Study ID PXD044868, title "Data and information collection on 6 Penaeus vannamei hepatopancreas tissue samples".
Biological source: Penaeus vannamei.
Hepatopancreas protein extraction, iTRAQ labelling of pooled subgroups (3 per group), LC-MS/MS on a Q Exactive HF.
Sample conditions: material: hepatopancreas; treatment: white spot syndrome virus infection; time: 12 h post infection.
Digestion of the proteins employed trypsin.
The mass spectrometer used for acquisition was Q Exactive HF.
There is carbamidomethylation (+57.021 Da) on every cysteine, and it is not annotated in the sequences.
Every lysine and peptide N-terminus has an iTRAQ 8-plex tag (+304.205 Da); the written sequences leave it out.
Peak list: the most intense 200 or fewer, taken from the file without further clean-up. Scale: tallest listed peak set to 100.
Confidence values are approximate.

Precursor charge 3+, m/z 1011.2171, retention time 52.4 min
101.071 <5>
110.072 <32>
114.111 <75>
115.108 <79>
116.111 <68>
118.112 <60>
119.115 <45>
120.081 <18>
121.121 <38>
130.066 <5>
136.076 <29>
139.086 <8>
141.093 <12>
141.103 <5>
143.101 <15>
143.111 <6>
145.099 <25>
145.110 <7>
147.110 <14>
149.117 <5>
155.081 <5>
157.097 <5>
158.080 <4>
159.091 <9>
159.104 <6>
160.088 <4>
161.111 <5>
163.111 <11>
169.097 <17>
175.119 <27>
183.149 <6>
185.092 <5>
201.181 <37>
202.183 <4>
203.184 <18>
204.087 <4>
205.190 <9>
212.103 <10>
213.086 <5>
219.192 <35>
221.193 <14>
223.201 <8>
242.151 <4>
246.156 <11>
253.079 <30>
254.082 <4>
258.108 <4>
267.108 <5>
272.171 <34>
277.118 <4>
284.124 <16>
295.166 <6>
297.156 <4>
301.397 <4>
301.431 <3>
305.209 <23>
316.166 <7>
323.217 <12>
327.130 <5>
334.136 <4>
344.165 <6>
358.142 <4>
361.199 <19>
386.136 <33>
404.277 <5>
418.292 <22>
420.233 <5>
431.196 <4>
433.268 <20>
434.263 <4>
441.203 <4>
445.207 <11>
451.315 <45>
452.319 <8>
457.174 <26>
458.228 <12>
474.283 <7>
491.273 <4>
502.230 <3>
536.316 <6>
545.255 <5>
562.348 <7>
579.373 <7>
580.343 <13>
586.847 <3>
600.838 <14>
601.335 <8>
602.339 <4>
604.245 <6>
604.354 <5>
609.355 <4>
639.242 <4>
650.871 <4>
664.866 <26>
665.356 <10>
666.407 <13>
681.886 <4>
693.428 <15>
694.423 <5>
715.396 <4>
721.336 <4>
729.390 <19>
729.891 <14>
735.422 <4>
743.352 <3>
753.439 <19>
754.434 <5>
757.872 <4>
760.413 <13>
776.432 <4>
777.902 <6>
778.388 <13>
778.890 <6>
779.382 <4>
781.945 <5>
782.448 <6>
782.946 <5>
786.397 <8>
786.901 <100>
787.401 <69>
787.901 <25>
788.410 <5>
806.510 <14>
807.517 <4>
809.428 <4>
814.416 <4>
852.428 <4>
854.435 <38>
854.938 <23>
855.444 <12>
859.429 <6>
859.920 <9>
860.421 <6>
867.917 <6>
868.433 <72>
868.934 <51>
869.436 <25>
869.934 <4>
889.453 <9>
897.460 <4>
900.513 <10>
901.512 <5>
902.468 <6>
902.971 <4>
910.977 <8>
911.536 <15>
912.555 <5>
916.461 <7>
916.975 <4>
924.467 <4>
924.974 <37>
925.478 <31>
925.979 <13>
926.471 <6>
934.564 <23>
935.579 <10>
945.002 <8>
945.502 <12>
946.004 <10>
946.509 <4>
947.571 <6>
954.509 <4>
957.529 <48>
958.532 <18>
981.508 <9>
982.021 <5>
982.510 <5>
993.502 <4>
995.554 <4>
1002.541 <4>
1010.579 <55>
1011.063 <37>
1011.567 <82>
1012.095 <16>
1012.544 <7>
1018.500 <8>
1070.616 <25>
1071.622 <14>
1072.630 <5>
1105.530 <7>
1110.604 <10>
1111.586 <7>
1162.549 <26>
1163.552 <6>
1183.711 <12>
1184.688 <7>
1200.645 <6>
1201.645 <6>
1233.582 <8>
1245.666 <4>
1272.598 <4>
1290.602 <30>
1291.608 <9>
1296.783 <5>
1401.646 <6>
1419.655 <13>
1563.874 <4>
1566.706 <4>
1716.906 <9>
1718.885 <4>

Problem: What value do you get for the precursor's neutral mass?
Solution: In daltons, 3030.629, from (m/z − 1.00728) × 3.

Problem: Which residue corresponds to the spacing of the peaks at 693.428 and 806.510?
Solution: A gap of 113.082 fits leucine or isoleucine (L/I), residue mass 113.084.

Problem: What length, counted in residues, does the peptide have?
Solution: Peptide length = 20 residues.

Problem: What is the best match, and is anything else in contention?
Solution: QFILQHEQEDYLLIGFSSQK
Confidence: 99%

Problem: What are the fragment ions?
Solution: 101.07 = imm(Q) | 110.07 = imm(H) | 114.11 = reporter ion | 115.11 = reporter ion | 116.11 = reporter ion | 118.11 = reporter ion | 119.12 = reporter ion | 121.12 = reporter ion | 136.08 = imm(Y) | 242.15 = int. LQ | 258.11 = int. EQ | 267.11 = int. HE | 433.27 = b1 | 451.32 = y1 | 452.32 = y1 isotope | 536.32 = b6(2+) | 562.35 = y2-17 | 579.37 = y2 | 580.34 = b2 | 600.84 = b7(2+) | 601.34 = b7(2+) isotope | 664.87 = b8(2+) | 666.41 = y3 | 693.43 = b3 | 729.39 = b9(2+) | 729.89 = b9(2+) isotope | 735.42 = y4-18 | 753.44 = y4 | 777.90 = b10-18(2+) | 778.39 = b10-17(2+) | 778.89 = b10-17(2+) isotope | 786.90 = b10(2+) | 787.40 = b10(2+) isotope | 787.90 = b10(2+) 2nd isotope | 788.41 = b10(2+) 3rd isotope | 806.51 = b4 | 807.52 = b4 isotope | 859.43 = b11-18(2+) | 859.92 = b11-17(2+) | 860.42 = b11-17(2+) isotope | 868.43 = b11(2+) | 868.93 = b11(2+) isotope | 869.44 = b11(2+) 2nd isotope | 869.93 = b11(2+) 3rd isotope | 900.51 = y5 | 901.51 = y5 isotope | 916.46 = b12-17(2+) | 924.97 = b12(2+) | 925.48 = b12(2+) isotope | 925.98 = b12(2+) 2nd isotope | 934.56 = b5 | 957.53 = y6 | 958.53 = y6 isotope | 981.51 = b13(2+) | 1070.62 = y7 | 1071.62 = y7 isotope | 1072.63 = y7 2nd isotope | 1183.71 = y8 | 1200.65 = b7 | 1201.65 = b7 isotope | 1296.78 = y9

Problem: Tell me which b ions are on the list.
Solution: b1, b2, b3, b4, b5, b6, b7, b8, b9, b10, b11, b12 and b13.